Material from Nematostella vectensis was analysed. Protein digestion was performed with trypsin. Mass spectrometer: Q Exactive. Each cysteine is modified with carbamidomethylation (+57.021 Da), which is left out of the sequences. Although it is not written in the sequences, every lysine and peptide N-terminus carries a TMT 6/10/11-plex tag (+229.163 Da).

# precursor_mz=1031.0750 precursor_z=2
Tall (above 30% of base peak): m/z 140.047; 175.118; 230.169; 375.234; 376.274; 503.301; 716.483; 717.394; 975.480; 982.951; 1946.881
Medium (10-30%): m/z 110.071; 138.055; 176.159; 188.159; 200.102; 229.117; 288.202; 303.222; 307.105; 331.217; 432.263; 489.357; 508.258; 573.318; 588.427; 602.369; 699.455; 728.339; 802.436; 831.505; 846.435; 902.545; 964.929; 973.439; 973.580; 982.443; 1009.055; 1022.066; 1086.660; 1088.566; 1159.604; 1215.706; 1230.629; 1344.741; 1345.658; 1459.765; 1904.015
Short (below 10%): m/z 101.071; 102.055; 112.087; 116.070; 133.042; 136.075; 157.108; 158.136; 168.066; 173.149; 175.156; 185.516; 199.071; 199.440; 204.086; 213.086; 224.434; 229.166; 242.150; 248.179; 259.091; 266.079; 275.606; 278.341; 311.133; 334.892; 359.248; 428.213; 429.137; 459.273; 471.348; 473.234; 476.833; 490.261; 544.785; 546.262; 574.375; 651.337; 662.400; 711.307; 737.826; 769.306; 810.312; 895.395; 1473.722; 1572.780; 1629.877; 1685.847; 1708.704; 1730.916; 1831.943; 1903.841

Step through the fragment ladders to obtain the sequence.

The neutral mass is 2060.135 Da for the 2+ precursor at m/z 1031.0750.

y ions, from the C-terminus, starting at water plus a proton (19.018):
y1 376.274: +357.256 = K(+229.16)
y2 489.357: +113.083 = L/I
y3 588.427: +99.070 = V
y4 716.483: +128.056 = Q
y5 831.505: +115.022 = D
y6 902.545: +71.040 = A
y7 973.580: +71.035 = A
y8 1086.660: +113.080 = L/I
y9 1215.706: +129.046 = E
y10 1344.741: +129.035 = E
y11 1459.765: +115.024 = D
y13 1629.877: +170.112 = possibly A + V, or G + L/I (order not shown)
y14 1730.916: +101.039 = T
MH+ minus the last y ion: 330.23 = T with the terminal +229.16

Starting from a proton (1.007), the b series reads from the N-terminus:
b1 331.217: +330.210 = T with the terminal +229.16
b2 432.263: +101.046 = T
b3 503.301: +71.038 = A
b4 602.369: +99.068 = V
b5 717.394: +115.025 = D
b6 846.435: +129.041 = E
b7 975.480: +129.045 = E
b8 1088.566: +113.086 = L/I
b9 1159.604: +71.038 = A
b10 1230.629: +71.025 = A
b11 1345.658: +115.029 = D
b12 1473.722: +128.064 = Q
b13 1572.780: +99.058 = V
b14 1685.847: +113.067 = L/I
End of the b ladder to MH+ - H2O: 357.29 = K(+229.16)

Record: peptide TTAVDEELAADQVLK, matched; mass 2060.141 Da, calculated. The steps do not tell L from I, so the letters chosen there are not shown by the ladders.

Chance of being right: 0.99
Annotation: y1 +K at 376.27, y2 +L at 489.36, y3 +V at 588.43, y4 +Q at 716.48, y5 +D at 831.51, y6 +A at 902.55, y7 +A at 973.58, y8 +L at 1086.66, y9 +E at 1215.71, y10 +E at 1344.74, y11 +D at 1459.77, y13 +AV at 1629.88, y14 +T at 1730.92, b1 +T at 331.22, b2 +T at 432.26, b3 +A at 503.30, b4 +V at 602.37, b5 +D at 717.39, b6 +E at 846.44, b7 +E at 975.48, b8 +L at 1088.57, b9 +A at 1159.60, b10 +A at 1230.63, b11 +D at 1345.66, b12 +Q at 1473.72, b13 +V at 1572.78, b14 +L at 1685.85, y1-NH3 at 359.25, y2-H2O at 471.35, y4-NH3 at 699.46, a1 at 303.22, a4 at 574.38, precursor-H2O^2 at 1022.07, int. EE at 259.09, immonium Q at 101.07, immonium E at 102.06, whole tag at 230.17